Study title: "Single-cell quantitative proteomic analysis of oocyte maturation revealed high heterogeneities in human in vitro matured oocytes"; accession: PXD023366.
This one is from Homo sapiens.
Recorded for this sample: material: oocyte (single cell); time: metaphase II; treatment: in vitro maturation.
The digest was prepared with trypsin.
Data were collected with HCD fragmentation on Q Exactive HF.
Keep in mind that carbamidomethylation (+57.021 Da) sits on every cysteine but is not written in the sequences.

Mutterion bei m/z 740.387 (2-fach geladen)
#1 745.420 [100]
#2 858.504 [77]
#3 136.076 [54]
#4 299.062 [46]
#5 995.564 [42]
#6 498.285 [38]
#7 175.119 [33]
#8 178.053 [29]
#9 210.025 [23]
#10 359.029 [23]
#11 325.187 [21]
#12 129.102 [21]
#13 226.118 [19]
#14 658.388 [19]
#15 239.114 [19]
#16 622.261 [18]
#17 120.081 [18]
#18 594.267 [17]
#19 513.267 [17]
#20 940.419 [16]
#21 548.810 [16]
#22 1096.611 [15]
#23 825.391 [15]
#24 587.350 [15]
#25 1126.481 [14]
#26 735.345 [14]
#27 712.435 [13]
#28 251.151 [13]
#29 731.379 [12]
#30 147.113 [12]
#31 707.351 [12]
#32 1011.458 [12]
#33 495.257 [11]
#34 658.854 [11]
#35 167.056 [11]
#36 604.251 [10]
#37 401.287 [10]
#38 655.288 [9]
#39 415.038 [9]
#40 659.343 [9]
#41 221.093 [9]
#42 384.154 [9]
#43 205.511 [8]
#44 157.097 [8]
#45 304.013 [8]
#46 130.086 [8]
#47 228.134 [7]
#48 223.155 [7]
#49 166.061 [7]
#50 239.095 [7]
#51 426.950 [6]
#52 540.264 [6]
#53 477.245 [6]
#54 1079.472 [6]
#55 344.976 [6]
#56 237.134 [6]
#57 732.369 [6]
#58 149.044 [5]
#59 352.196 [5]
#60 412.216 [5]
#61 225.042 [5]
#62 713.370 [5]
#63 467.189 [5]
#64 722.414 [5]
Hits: {"YGYTHLSAGELLR": "99%"}
Elemental formula: C67H102N18O20; Intensity explained: 56%; Bond coverage: 10 of 12; From protein: UMP-CMP kinase (CMPK1, P30085); Taxon: Homo sapiens; Neutral mass: 1478.759 Da
Marked peaks:
#1 745.420 [100] y7+
#2 858.504 [77] y8+
#3 136.076 [54] immonium Y
#4 299.062 [46] ?
#5 995.564 [42] y9+
#6 498.285 [38] y9++
#7 175.119 [33] y1+
#8 178.053 [29] ?
#9 210.025 [23] ?
#10 359.029 [23] ?
#11 325.187 [21] ?
#12 129.102 [21] ?
#13 226.118 [19] ?
#14 658.388 [19] y6+
#15 239.114 [19] int TH
#16 622.261 [18] b5+
#17 120.081 [18] ?
#18 594.267 [17] a5+
#19 513.267 [17] ?
#20 940.419 [16] ?
#21 548.810 [16] y10++
#22 1096.611 [15] y10+
#23 825.391 [15] ?
#24 587.350 [15] y5+
#25 1126.481 [14] ?
#26 735.345 [14] b6+
#27 712.435 [13] ?
#28 251.151 [13] int HL
#29 731.379 [12] precursor-H2O++
#30 147.113 [12] ?
#31 707.351 [12] a6+
#32 1011.458 [12] ?
#33 495.257 [11] ?
#34 658.854 [11] y12++
#35 167.056 [11] ?
#36 604.251 [10] b5-H2O+
#37 401.287 [10] y3+
#38 655.288 [9] ?
#39 415.038 [9] ?
#40 659.343 [9] ?
#41 221.093 [9] b2+
#42 384.154 [9] b3+
#43 205.511 [8] ?
#44 157.097 [8] ?
#45 304.013 [8] ?
#46 130.086 [8] ?
#47 228.134 [7] ?
#48 223.155 [7] int HL-CO
#49 166.061 [7] ?
#50 239.095 [7] ?
#51 426.950 [6] ?
#52 540.264 [6] ?
#53 477.245 [6] ?
#54 1079.472 [6] b10+
#55 344.976 [6] ?
#56 237.134 [6] ?
#57 732.369 [6] ?
#58 149.044 [5] ?
#59 352.196 [5] int THL
#60 412.216 [5] ?
#61 225.042 [5] ?
#62 713.370 [5] ?
#63 467.189 [5] b4-H2O+
#64 722.414 [5] ?